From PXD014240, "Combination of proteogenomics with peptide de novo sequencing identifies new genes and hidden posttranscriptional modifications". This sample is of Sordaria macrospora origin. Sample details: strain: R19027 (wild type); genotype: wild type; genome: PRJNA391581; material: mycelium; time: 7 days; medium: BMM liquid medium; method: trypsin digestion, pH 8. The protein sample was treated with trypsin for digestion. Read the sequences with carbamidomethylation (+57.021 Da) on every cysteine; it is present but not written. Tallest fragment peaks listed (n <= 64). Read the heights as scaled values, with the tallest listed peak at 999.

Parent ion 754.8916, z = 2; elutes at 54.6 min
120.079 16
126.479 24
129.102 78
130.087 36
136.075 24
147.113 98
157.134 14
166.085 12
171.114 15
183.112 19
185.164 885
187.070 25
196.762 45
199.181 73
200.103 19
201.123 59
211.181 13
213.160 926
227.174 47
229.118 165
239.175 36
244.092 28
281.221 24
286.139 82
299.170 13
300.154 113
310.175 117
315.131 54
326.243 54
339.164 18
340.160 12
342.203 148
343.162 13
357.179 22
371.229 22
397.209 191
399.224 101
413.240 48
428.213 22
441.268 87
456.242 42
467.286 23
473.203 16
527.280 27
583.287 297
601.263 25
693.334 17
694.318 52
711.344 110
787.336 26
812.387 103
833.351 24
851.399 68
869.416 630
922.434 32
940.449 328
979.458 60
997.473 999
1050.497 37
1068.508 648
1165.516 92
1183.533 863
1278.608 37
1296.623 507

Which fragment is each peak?
y1 (147.113) | y2 (310.175) | y3 (397.209) | y4 (583.287) | y5 (711.344) | y6 (812.387) | y7 (869.416) | y8 (940.449) | y9 (997.473) | y10 (1068.508) | y11 (1183.533) | y12 (1296.623) | b2 (213.160) | b3 (326.243) | b4 (441.268) | y1-H2O (129.102) | y1-NH3 (130.087) | y5-H2O (693.334) | y5-NH3 (694.318) | y7-H2O (851.399) | y8-H2O (922.434) | y9-H2O (979.458) | y10-H2O (1050.497) | y11-H2O (1165.516) | y12-H2O (1278.608) | a2 (185.164) | internal DA (187.070) | internal LL-CO (199.181) | internal AGA (200.103) | internal LD-CO (201.123) | internal LL (227.174) | internal LD (229.118) | internal DAG (244.092) | internal LDA (300.154) | internal DAGA (315.131) | internal LLD (342.203) | internal LDAG (357.179) | internal LLDA (413.240) | immonium Y (136.075)

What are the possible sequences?
VLLDAGAGTQWSYK
Reliability: very strong, 99%

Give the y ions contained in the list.
y1, y2, y3, y4, y5, y6, y7, y8, y9, y10, y11 and y12.

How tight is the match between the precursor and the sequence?
By calculation the m/z is 754.8908, which means an error of +1.0 ppm.

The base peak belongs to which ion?
That peak, m/z 997.473, is y9: the last 9 residues (GAGTQWSYK), charge 1+.